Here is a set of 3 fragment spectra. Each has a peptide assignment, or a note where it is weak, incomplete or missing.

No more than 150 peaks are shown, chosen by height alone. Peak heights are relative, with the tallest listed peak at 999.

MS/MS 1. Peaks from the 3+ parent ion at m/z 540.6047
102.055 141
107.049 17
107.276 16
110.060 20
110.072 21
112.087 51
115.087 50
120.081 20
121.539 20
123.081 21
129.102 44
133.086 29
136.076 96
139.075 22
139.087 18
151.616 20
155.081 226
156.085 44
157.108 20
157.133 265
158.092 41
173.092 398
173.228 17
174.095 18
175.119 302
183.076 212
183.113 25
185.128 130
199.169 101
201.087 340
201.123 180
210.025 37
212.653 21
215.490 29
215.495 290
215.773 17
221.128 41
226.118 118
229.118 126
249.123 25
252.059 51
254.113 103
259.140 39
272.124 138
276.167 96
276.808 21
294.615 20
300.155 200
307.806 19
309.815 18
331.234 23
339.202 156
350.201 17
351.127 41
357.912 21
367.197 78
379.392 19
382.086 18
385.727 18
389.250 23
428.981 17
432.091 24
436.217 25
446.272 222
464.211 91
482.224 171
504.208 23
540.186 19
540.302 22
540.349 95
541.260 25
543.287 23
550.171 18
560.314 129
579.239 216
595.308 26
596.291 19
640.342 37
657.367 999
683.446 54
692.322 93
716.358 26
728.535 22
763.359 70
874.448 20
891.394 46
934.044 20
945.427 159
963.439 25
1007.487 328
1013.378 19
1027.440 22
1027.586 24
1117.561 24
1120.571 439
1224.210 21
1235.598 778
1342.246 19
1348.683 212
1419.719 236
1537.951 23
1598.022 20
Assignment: EAALDIVNDPNGITR, carrying a sodium ion in place of a proton (+21.982 Da) at an undetermined site
Certainty: probable
From protein: C-phycocyanin beta subunit (cpcB, Q54714)
Position in protein: 136-150
Explained peaks:
* 102.055 = a(1)
* 112.087 = immonium R-NH3
* 157.108 = y(1)-H2O
* 157.133 = internal AL-CO
* 158.092 = y(1)-NH3
* 173.092 = a(2)
* 174.095 = a(2) M+1
* 175.119 = y(1)
* 183.076 = b(2)-H2O
* 185.128 = internal AL
* 201.087 = b(2)
* 201.123 = internal LD-CO
* 229.118 = internal LD
* 252.059 = internal ND[+21.9819]
* 254.113 = b(3)-H2O
* 259.140 = y(2)-NH3
* 272.124 = b(3)
* 276.167 = y(2)
* 300.155 = internal ALD
* 351.127 = internal VND[+21.9819]
* 367.197 = b(4)-H2O
* 389.250 = y(3)
* 446.272 = y(4)
* 464.211 = internal IVND[+21.9819]
* 482.224 = b(5)-H2O
* 543.287 = y(5)-NH3
* 560.314 = y(5)
* 595.308 = b(6)-H2O
* 640.342 = y(6)-NH3
* 657.367 = y(6)
* 891.394 = y(8)-NH3
* 945.427 = b(9)-H2O
* 963.439 = b(9)
* 1007.487 = y(9)
* 1120.571 = y(10)
* 1235.598 = y(11)
* 1348.683 = y(12)
* 1419.719 = y(13)

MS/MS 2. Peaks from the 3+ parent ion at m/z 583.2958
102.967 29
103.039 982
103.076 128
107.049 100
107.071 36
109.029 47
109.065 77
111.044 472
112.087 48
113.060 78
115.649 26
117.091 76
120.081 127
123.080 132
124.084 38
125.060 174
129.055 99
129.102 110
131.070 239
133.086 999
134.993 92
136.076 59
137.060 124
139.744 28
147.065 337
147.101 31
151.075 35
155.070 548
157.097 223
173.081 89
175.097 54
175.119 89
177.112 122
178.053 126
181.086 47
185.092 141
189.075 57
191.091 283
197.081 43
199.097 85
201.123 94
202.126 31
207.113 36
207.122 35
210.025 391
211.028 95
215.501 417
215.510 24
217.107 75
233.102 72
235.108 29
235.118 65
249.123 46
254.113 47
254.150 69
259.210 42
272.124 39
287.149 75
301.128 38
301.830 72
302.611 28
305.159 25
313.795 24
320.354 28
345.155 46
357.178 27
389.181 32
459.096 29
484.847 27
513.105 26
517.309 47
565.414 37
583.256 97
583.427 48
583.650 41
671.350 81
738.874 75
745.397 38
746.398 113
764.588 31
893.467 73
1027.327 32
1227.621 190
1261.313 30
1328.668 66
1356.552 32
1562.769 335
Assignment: unidentified

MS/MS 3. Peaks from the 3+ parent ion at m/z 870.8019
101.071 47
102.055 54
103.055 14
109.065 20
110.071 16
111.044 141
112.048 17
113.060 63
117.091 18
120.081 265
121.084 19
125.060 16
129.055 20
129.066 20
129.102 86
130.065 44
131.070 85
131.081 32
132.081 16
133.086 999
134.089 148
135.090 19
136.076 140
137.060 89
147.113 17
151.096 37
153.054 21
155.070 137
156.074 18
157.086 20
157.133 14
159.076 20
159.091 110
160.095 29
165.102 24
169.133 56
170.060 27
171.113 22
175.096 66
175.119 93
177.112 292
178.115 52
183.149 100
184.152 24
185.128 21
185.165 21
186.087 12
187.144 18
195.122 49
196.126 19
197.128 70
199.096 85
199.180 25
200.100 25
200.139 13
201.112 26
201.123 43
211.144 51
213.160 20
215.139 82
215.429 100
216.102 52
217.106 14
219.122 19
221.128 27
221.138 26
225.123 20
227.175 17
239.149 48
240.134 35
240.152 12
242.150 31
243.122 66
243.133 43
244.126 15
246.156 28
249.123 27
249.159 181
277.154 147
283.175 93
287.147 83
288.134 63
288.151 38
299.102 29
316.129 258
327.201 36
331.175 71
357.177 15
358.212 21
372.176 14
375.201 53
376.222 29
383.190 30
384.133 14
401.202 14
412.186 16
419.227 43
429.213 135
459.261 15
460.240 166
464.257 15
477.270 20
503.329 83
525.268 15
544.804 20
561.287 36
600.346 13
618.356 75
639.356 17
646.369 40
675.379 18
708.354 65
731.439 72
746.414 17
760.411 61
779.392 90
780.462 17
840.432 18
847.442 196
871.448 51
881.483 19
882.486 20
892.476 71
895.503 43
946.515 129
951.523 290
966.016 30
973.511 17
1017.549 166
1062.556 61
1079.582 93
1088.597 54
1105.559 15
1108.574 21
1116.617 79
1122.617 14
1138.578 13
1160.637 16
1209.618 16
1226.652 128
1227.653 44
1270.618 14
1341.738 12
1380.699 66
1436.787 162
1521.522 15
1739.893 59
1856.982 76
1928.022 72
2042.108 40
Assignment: IEKPQAIDNLEEIVAVSNGIMVAR picked at isotope +1
Certainty: probable
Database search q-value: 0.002
From protein: Pyruvate kinase 1 (pyk1, Q55863)
Position in protein: 234-257
Residues whose order the peaks leave open: I1-E2, K3-I7, D8-L10, G19-V22
Explained peaks:
* 101.071 = immonium Q
* 102.055 = immonium E
* 175.119 = y(1)
* 177.112 = b(3)-H2O(2+)
* 215.139 = a(2)
* 225.123 = b(2)-H2O
* 243.133 = b(2)
* 246.156 = y(2)
* 646.369 = y(6)
* 760.411 = y(7)
* 780.462 = b(7)
* 847.442 = y(8)
* 946.515 = y(9)
* 973.511 = b(18)-H2O(2+)
* 1017.549 = y(10)
* 1062.556 = y(20)-H2O(2+)
* 1116.617 = y(11)
* 1122.617 = b(10)
* 1380.699 = b(12)

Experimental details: The sample derives from Synechocystis sp. PCC 6803. For digestion, trypsin was used. Acquired on Q Exactive HF. Fragment peaks have been charge-reduced to 1+ wherever their charge could be determined.